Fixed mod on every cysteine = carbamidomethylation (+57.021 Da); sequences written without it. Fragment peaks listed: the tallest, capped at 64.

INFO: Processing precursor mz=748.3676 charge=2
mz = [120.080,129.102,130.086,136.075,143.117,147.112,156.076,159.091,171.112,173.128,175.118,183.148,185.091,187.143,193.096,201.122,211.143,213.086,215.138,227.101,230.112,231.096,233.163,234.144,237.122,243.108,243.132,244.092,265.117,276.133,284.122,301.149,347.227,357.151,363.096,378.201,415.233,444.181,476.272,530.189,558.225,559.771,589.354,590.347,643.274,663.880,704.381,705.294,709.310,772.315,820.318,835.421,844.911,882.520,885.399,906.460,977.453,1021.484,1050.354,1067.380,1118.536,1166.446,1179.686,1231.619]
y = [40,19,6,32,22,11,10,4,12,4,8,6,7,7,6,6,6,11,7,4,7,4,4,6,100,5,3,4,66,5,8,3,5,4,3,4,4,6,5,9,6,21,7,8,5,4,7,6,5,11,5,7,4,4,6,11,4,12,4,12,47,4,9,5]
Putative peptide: TYLPDAMDLELSK
P(correct): 99%
Calculated mass: 1494.7276 Da
Intensity explained: 64%
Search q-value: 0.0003
Protein: Nebulin (Neb, A0A571BF58)
Species: Mus musculus
Cleavage: one end was not made by the enzyme
Order not shown by the fragments: T1-Y2
Peaks accounted for: 237.122 (a(2)); 265.117 (b(2)); 1118.536 (y(10)); 136.075 (Imm-Y); 559.771 (y(10)^2); 129.102 (y(1)-18); 1021.484 (y(9)); 906.460 (y(8)); 147.112 (y(1)); 213.086 (PD internal); 530.189 (PDAMD internal); 284.122 (PDA internal); 185.091 (PD-28 internal); 835.421 (y(7)); 589.354 (y(5)); 215.138 (LE-28 internal); 704.381 (y(6)); 130.086 (y(1)-17); 201.122 (LS internal); 211.143 (LP internal); 234.144 (y(2)); 183.148 (LP-28 internal); 1231.619 (y(11)); 643.274 (PDAMDL internal); 476.272 (y(4)); 347.227 (y(3)); 173.128 (LS-28 internal); 378.201 (b(3)); 243.132 (LE internal)

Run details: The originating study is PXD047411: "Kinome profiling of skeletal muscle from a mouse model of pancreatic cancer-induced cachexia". Derived from Mus musculus. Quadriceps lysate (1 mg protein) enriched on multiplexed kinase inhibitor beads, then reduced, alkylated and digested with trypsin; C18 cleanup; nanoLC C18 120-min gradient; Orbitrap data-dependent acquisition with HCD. Sample details: strain: C57BL/6J; material: quadriceps muscle; extract: multiplexed kinase inhibitor bead enrichment. Cleavage enzyme: trypsin. Fragmentation was carried out by HCD, with Q Exactive HF as the instrument.